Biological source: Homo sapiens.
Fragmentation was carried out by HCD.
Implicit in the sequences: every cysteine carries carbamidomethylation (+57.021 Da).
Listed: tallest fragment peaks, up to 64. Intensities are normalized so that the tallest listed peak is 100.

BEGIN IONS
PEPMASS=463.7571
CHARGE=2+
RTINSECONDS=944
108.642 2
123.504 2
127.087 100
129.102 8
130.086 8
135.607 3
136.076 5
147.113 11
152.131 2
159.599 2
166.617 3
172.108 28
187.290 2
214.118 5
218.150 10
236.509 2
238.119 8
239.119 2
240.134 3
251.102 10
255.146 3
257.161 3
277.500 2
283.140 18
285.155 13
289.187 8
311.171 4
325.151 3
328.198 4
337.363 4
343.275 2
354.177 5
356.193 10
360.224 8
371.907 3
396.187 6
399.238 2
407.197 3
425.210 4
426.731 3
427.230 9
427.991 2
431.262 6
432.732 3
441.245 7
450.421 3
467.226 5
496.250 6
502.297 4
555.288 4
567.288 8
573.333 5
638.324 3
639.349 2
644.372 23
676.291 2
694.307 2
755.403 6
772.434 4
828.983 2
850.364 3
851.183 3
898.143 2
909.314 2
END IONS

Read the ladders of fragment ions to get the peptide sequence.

Given a precursor m/z of 463.7571 and a charge of 2+, the neutral mass equals 925.500 Da.

y series read C-terminus first; origin at water plus a proton (19.018):
y1 147.113: +128.095 = K
y2 218.150: +71.037 = A
y3 289.187: +71.037 = A
y4 360.224: +71.037 = A
y5 431.262: +71.038 = A
y6 502.297: +71.035 = A
y7 573.333: +71.036 = A
y8 644.372: +71.039 = A
y9 772.434: +128.062 = Q
Last y -> MH+ (whole peptide): 154.07 = a gap, perhaps G + P

The b series goes from the N-terminus, and its starting value is a proton (1.007):
b ion 283.140: +282.133 = an unassigned stretch
b ion 354.177: +71.037 = A
b ion 425.210: +71.033 = A
b ion 496.250: +71.040 = A
b ion 567.288: +71.038 = A
b ion 638.324: +71.036 = A
The last b ion falls 270.17 short of MH+ minus water, which corresponds to an unassigned stretch

Combined: {154.07}QAAAAAAAK. These steps give only the mass of each gap.

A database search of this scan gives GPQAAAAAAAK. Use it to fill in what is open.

GP accounts for the 154.07 gap (calc. 154.074).
Whole peptide: calculated 925.498 Da, measured 925.500.

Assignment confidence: almost certain, 99%
Assignments:
a2: 127.087
y1-H2O: 129.102
y1-NH3: 130.086
y1: 147.113
internal AAA: 214.118
y2: 218.150
a3: 255.146
b3: 283.140
internal AAAA: 285.155
y3: 289.187
b4: 354.177
y4: 360.224
b5: 425.210
y10-NH3^2: 426.731
y5: 431.262
b6: 496.250
y6: 502.297
b7: 567.288
y7: 573.333
b8: 638.324
y8: 644.372
y9-NH3: 755.403
y9: 772.434